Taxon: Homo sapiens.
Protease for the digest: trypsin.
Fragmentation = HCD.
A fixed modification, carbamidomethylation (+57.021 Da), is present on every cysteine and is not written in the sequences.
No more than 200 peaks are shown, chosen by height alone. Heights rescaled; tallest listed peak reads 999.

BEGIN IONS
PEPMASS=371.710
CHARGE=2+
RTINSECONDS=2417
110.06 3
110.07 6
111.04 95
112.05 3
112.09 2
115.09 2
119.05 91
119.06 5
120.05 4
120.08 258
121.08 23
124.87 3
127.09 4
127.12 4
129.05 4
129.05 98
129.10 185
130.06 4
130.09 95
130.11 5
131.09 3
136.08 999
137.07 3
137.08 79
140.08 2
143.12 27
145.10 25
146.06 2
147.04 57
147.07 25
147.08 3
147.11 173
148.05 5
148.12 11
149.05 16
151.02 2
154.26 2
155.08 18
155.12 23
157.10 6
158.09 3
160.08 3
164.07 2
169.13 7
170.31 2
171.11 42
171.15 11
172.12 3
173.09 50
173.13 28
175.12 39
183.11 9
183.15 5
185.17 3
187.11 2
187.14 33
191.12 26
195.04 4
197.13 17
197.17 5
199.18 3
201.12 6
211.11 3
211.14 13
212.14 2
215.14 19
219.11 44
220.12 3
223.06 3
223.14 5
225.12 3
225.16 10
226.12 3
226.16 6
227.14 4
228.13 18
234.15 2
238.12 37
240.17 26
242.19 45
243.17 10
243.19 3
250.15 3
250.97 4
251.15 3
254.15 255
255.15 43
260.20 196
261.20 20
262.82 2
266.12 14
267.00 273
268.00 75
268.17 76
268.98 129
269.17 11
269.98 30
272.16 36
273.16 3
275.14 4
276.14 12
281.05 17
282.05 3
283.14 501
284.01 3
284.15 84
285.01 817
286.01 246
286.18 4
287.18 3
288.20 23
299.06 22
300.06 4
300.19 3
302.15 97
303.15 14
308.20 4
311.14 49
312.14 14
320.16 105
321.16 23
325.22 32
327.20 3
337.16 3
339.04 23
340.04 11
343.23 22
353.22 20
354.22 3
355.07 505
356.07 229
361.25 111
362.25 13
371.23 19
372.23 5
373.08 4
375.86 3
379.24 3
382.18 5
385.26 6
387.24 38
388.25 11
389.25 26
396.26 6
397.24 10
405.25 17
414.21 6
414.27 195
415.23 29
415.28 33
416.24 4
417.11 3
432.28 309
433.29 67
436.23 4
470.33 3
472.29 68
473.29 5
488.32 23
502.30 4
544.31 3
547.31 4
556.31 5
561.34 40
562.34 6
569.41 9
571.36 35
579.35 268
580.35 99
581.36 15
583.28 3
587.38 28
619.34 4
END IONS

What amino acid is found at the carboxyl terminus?
The residue is lysine (K).

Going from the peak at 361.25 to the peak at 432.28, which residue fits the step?
The step is 71.03; alanine (A) has residue mass 71.04 and matches it.

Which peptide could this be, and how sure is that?
1. YFATLK, confident, 99%

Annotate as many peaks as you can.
{"136.08": "immonium Y", "283.14": "a2", "432.28": "y4", "579.35": "y5", "120.08": "immonium F", "260.20": "y2", "414.27": "y4-H2O", "129.10": "y1-H2O", "147.11": "y1", "361.25": "y3", "320.16": "int. FAT", "580.35": "y5 isotope", "302.15": "int. FAT-H2O", "130.09": "y1-NH3", "284.15": "a2 isotope", "137.08": "immonium Y isotope", "268.17": "int. ATL-H2O", "433.29": "y4 isotope", "173.09": "int. AT", "311.14": "b2", "242.19": "y2-H2O", "219.11": "int. FA", "561.34": "y5-H2O", "187.14": "int. TL-CO", "191.12": "int. FA-CO", "145.10": "int. AT-CO", "121.08": "immonium F isotope", "321.16": "int. FAT isotope", "343.23": "y3-H2O", "261.20": "y2 isotope", "215.14": "int. TL", "155.08": "int. AT-H2O", "197.13": "int. TL-H2O", "581.36": "y5 2nd isotope", "312.14": "b2 isotope", "303.15": "int. FAT-H2O isotope", "362.25": "y3 isotope", "269.17": "int. ATL-H2O isotope", "148.12": "y1 isotope", "243.17": "y2-NH3", "562.34": "y5-H2O isotope", "130.11": "y1-H2O isotope", "382.18": "b3", "286.18": "int. ATL", "220.12": "int. FA isotope", "243.19": "y2-H2O isotope", "131.09": "y1-NH3 isotope"}

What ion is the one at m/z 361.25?
Identity of m/z 361.25: y3 - the last 3 residues (TLK), charge 1+.